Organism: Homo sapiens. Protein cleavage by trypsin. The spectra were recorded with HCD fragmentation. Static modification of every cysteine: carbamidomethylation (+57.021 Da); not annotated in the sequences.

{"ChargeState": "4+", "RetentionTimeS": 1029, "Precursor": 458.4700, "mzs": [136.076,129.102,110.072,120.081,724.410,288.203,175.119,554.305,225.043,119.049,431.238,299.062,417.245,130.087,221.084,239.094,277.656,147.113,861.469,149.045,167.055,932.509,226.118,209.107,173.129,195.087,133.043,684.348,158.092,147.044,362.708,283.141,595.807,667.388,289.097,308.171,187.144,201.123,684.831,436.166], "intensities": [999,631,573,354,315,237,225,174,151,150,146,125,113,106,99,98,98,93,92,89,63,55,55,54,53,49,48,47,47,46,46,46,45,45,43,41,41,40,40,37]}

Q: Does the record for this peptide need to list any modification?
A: Nope.

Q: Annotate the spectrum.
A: 110.072 (imm H), 120.081 (imm F), 133.043 (imm C(cam)), 136.076 (imm Y), 158.092 (y1-17), 175.119 (y1), 195.087 (internal-HG), 277.656 (y4^2), 288.203 (y2), 289.097 (internal-CQ), 308.171 (internal-HGI), 362.708 (y6^2), 417.245 (y3), 431.238 (y7^2), 436.166 (internal-CQF), 554.305 (y4), 595.807 (y10-17^2), 667.388 (y5), 724.410 (y6), 861.469 (y7), 932.509 (y8)

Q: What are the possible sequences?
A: YGDKCQFAHGIHELR
Conf.: 0.90

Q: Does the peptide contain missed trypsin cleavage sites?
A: 1; cleavage was missed after K4.

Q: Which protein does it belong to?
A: mRNA decay activator protein ZFP36L1 (ZFP36L1, Q07352), residues 131 to 145.